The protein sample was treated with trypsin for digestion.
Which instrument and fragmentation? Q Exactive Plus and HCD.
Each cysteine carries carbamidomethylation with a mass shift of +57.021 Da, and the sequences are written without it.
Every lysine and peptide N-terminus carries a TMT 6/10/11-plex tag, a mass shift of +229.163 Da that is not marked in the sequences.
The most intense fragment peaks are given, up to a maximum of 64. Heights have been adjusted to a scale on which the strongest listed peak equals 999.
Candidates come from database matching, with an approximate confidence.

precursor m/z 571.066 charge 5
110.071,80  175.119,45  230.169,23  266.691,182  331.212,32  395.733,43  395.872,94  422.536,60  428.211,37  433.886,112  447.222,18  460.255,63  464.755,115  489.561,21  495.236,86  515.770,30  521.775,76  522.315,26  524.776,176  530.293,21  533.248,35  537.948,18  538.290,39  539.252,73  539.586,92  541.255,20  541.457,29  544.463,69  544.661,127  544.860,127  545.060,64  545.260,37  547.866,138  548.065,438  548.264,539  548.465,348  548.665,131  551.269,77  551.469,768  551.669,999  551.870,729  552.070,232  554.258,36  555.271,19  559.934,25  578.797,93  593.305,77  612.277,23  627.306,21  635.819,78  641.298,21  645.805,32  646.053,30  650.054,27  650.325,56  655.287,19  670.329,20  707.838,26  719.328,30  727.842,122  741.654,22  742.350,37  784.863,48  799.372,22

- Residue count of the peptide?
  It contains 19 residues.

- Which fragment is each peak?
  * 110.071 = imm(H)
* 175.119 = y1
* 230.169 = tag ion
* 266.691 = y2 2+
* 331.212 = y3 2+
* 395.733 = y4 2+
* 395.872 = y7 3+
* 433.886 = y8 3+
* 460.255 = y5 2+
* 464.755 = b6 2+
* 515.770 = y6-H2O 2+
* 521.775 = b7 2+
* 524.776 = y6 2+
* 551.469 = precursor-H3PO4 5+
* 551.669 = precursor-H3PO4 5+ M+1
* 551.870 = precursor-H3PO4 5+ M+2
* 552.070 = precursor-H3PO4 5+ M+3
* 578.797 = b8 2+
* 593.305 = y7 2+
* 627.306 = b9-NH3 2+
* 635.819 = b9 2+
* 650.325 = y8 2+
* 670.329 = b10-H3PO4 2+
* 707.838 = y9 2+
* 727.842 = b11-H3PO4 2+
* 742.350 = y10-H3PO4 2+
* 784.863 = b12-H3PO4 2+
* 799.372 = y11-H3PO4 2+

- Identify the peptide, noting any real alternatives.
  LRAENDNNNS[Phospho]DNHEEEEKR
Estimated probability: 0.99

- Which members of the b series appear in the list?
  b6, b7, b8 and b9.

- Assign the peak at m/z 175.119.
  m/z 175.119 = y1; the last residue (R), charge 1+.

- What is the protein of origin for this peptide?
  Ribosome biogenesis protein BRX1 homolog (bxdc2, A0A0R4IBJ2), residues 53 to 71.

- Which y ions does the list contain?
  y1, y2, y3, y4, y5, y6, y7, y8 and y9.